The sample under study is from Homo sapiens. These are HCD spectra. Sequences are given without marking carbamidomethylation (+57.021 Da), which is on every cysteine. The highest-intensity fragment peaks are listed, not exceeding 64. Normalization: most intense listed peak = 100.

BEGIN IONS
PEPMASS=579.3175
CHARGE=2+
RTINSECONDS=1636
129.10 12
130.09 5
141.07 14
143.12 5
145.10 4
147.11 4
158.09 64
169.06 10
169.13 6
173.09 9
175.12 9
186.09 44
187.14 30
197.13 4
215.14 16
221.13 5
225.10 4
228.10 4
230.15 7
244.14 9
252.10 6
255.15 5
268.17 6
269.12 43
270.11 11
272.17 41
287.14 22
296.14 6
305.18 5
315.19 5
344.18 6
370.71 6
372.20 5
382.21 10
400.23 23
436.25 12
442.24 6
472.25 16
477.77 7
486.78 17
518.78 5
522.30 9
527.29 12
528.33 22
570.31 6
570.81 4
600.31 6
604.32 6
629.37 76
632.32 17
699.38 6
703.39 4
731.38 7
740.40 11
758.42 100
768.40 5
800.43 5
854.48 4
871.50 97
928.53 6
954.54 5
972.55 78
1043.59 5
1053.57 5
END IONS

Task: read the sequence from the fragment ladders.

The uncharged mass of the precursor at m/z 579.3175 (2+) is 1156.620 Da.

Reading from the C-terminal end, the y series starts at water plus a proton (19.018):
y1 175.12: +156.10 = R
y2 272.17: +97.05 = P
y3 400.23: +128.06 = Q
y4 528.33: +128.10 = K
y5 629.37: +101.04 = T
y7 871.50: +242.13 = a gap consistent with E + L/I, or K + N
y8 972.55: +101.05 = T
y9 1043.59: +71.04 = A
Whole peptide (MH+) minus the last y ion: 114.04 = N

Stepping through the b ions from the N-terminus, beginning from a proton (1.007):
b2 186.09: +185.08 = a gap consistent with A + N, or G + Q
b3 287.14: +101.05 = T

The steps fix NAT{242.13}TKQPR, where a mass stands for residues that they leave open.

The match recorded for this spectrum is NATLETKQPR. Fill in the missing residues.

The gap of 242.13 is LE, calculated 242.127.
Its calculated mass is 1156.620 Da, and the precursor gives 1156.620.

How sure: near certain, 99%
Fragment assignments: int. AT-28 = 145.10, a(2) = 158.09, b(2)-17 = 169.06, int. AT = 173.09, y(1) = 175.12, b(2) = 186.09, int. TL-28 = 187.14, int. TL-18 = 197.13, int. TL = 215.14, int. TK = 230.15, y(2)-17 = 255.15, b(3)-18 = 269.12, b(3)-17 = 270.11, y(2) = 272.17, b(3) = 287.14, y(5)^2+ = 315.19, int. TLE = 344.18, b(4)-18 = 382.21, y(3) = 400.23, y(7)^2+ = 436.25, y(8)-18^2+ = 477.77, y(8)^2+ = 486.78, y(9)^2+ = 522.30, y(4) = 528.33, prec-18^2+ = 570.31, prec-17^2+ = 570.81, y(5) = 629.37, y(7)-17 = 854.48, y(7) = 871.50, y(8)-18 = 954.54, y(8) = 972.55, y(9) = 1043.59